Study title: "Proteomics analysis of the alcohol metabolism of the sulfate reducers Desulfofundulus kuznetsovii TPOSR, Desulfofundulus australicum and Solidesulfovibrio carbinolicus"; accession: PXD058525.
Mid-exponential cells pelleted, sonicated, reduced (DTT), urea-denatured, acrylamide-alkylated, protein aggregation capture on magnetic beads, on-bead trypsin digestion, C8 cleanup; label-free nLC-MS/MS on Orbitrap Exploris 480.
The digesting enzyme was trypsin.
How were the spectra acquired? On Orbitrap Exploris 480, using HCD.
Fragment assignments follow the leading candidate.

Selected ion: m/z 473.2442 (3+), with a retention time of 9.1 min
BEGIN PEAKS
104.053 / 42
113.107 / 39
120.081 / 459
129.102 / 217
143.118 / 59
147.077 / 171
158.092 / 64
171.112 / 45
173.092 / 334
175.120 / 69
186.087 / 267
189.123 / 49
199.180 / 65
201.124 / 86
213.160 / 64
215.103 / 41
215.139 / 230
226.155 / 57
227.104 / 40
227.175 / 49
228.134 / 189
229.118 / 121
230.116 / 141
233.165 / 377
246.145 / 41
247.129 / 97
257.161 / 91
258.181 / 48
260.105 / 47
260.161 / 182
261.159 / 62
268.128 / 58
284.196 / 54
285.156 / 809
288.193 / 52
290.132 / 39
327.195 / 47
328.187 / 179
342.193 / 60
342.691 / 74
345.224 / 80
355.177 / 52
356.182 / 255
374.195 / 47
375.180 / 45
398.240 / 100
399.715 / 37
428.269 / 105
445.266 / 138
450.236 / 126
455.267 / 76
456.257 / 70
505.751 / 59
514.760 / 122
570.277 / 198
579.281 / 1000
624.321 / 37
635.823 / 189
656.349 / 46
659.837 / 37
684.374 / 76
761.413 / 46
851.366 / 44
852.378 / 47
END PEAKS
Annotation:
175.120 y1
428.269 y3
399.715 y7 2+
450.236 y8 2+
514.760 y9 2+
579.281 y10 2+
635.823 y11 2+
261.159 b2
158.092 y1-NH3
505.751 y9-H2O 2+
570.277 y10-H2O 2+
233.165 a2
120.081 Imm-F
Putative IDs:
  FIEETTGPDRPR | highly likely
Modifications: none
Formula: C61H96N18O21
Protein: DUF499 domain-containing protein (GFC01_12375, A0A6N7ISI3)
Position in protein: 618-629
Precursor neutral mass: 1416.711 Da